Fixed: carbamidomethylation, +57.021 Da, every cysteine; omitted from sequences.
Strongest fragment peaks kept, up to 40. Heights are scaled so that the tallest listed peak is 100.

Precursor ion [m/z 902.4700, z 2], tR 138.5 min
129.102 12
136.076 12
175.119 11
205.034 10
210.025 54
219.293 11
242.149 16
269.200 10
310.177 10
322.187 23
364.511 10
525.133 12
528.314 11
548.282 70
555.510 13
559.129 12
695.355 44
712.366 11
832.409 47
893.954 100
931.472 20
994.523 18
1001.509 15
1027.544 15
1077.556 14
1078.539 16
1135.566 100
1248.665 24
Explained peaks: y1 +R 175.119; y2 +F 322.187; y4 +PE 548.282; y5 +F 695.355; y6 +H 832.409; y7 +V 931.472; y8 +F 1078.539; y9 +G 1135.566; y10 +L 1248.665; b2 +QL 242.149; parent-NH3 2+ 893.954
Interpretation: QLADQLGFVHFPEFR, 90%
Formula: C85H122N22O22
Precursor error: +8.3 ppm
Bond coverage: 10 of 14
Protein: NADH dehydrogenase [ubiquinone] 1 alpha subcomplex subunit 10, mitochondrial (nuo-4, Q21233)
Position in protein: 91-105
Taxon: Caenorhabditis elegans
Precursor neutral mass: 1802.925 Da
Order taken from the database: Q1-L2, A3-Q5, P12-E13

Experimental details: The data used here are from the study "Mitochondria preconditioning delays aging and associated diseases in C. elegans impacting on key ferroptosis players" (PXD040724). The biological source of the sample is Caenorhabditis elegans. Protein digestion was performed with trypsin. Acquisition was done on Q Exactive.